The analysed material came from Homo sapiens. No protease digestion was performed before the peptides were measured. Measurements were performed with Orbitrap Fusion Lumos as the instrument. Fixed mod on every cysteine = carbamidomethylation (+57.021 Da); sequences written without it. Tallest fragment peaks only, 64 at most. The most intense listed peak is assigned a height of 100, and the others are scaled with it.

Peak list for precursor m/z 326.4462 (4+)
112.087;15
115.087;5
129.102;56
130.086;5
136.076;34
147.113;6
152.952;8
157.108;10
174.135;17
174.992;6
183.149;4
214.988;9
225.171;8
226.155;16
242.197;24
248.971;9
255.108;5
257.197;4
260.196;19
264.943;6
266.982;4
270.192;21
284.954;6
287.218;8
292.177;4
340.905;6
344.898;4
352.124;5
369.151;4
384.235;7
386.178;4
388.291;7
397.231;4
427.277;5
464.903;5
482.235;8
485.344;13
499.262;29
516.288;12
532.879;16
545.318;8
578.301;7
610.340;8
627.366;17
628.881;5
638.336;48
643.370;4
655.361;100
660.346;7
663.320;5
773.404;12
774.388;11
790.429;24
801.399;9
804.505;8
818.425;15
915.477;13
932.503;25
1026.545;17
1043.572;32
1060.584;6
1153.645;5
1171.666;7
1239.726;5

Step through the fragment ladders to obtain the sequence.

Precursor: m/z 326.4462; charge: 4+; neutral mass: 1301.756 Da.

y-ion series, C-terminus onward, starting at 19.018 (water plus a proton):
y2 260.196: +241.178 = a mass that would fit K + L/I
y3 388.291: +128.095 = K
y4 485.344: +97.053 = P
y6 804.505: +319.161 = a mass that would fit R + Y
The last y ion falls 498.26 short of MH+, which corresponds to residues left unassigned

b ions in order from the N-terminus, measured from a proton (1.007):
b2 270.192: +269.185 = a mass that would fit L/I + R
b3 384.235: +114.043 = N
b4 499.262: +115.027 = D
b5 655.361: +156.099 = R
b6 818.425: +163.064 = Y
b7 915.477: +97.052 = P
b8 1043.572: +128.095 = K
b9 1171.666: +128.094 = K
The gap from the last b ion to the whole peptide (MH+, less water) is 113.09, which corresponds to L/I

The steps fix <269.185>NDRYPKKL, where a mass stands for residues that they leave open. Leu and Ile weigh the same, so both are written L.

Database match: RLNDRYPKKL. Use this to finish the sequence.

RL weighs 269.185, for the gap of 269.185.
The peptide's calculated mass is 1301.757 Da.

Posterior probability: 99%
Ions assigned: Imm-R-NH3 at 112.087; Imm-Y at 136.076; int PK at 226.155; a_2+ at 242.197; int KK at 257.197; y_2+ at 260.196; b_2+ at 270.192; b_3+ at 384.235; int NDR at 386.178; y_3+ at 388.291; b_4-NH3+ at 482.235; y_4+ at 485.344; b_4+ at 499.262; int RYPK at 545.318; a_5+ at 627.366; b_5-NH3+ at 638.336; b_5+ at 655.361; a_6+ at 790.429; b_6-NH3+ at 801.399; y_6+ at 804.505; b_6+ at 818.425; b_7+ at 915.477; b_8-NH3+ at 1026.545; b_8+ at 1043.572; b_9+ at 1171.666